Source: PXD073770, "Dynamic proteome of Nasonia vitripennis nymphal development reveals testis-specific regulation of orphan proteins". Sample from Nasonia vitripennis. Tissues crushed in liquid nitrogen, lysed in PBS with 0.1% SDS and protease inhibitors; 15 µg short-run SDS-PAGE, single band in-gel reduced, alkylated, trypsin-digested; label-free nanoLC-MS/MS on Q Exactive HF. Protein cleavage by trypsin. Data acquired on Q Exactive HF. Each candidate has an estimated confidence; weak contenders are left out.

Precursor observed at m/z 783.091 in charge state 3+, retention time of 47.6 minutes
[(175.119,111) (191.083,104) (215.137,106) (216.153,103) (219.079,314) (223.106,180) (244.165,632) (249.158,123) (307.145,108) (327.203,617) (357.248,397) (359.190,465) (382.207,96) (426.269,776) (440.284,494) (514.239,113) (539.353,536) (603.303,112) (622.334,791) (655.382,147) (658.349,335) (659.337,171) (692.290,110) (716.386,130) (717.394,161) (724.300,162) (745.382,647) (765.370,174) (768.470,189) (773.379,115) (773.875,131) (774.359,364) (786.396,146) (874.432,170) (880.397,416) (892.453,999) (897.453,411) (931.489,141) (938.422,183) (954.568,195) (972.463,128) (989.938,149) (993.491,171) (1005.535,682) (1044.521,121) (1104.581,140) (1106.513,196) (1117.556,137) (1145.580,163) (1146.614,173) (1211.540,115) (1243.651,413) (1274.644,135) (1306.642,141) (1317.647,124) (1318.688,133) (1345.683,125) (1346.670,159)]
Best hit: RKQEIISVSSDVLFSNGKPDK
Confidence: 99%
Formula: C102H171N29O34 | Intensity explained: 34% | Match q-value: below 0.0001 | Source protein: Apolipophorins (100120378, A0A7M7G5E8) | Residues: 909-929
Peak identities:
359.19  y3
658.35  y6
745.38  y7
892.45  y8
1005.54  y9
1306.64  y12
655.38  b5
768.47  b6
954.57  b8
1243.65  b11
622.33  b11^2
874.43  y8-H2O